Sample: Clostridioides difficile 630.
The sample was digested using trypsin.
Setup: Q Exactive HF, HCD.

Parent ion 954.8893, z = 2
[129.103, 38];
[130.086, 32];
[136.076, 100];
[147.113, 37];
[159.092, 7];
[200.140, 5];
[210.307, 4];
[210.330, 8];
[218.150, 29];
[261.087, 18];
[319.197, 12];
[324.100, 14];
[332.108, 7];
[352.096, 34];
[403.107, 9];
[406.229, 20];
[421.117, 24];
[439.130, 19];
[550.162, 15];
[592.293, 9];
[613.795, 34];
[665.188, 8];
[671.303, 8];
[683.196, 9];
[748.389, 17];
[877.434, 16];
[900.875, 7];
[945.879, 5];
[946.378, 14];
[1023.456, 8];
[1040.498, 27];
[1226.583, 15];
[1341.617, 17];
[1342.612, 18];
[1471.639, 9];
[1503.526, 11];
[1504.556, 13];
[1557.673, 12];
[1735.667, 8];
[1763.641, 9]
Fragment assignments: 147.11 [y1] | 218.15 [y2] | 319.20 [y3] | 406.23 [y4] | 592.29 [y6] | 748.39 [y7] | 877.43 [y8] | 1040.50 [y9] | 1226.58 [y10] | 613.80 [y10^2+] | 1341.62 [y11] | 671.30 [y11^2+] | 1557.67 [y13] | 352.10 [b2] | 439.13 [b3] | 683.20 [b5] | 1503.53 [b11] | 129.10 [y1-H2O] | 130.09 [y1-NH3] | 200.14 [y2-H2O] | 1023.46 [y9-NH3] | 421.12 [b3-H2O] | 550.16 [b4-H2O] | 665.19 [b5-H2O] | 324.10 [a2] | 945.88 [prec-H2O^2+] | 946.38 [prec-NH3^2+] | 332.11 [internal SED] | 136.08 [immonium Y] | 159.09 [immonium W] | 1342.61 [y11 isotope]
Leading candidate: (fo)-C(cam)YSEDWYERGESTAK 90%
Mods: formylation on the N-terminus and carbamidomethylation on C1 | Formula: C81H113N21O31S | Calculated monoisotopic mass: 1907.7632 Da | Precursor error: +0.4 ppm | Bonds covered: 12 of 14 | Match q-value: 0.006 | Source protein: Uncharacterized protein (CD630_15810, Q186D6) | Residues: 6-20 | Taxon: Clostridioides difficile | Neutral mass: 1907.764 Da | Residues the ladder does not order: C1-Y2, G10-E11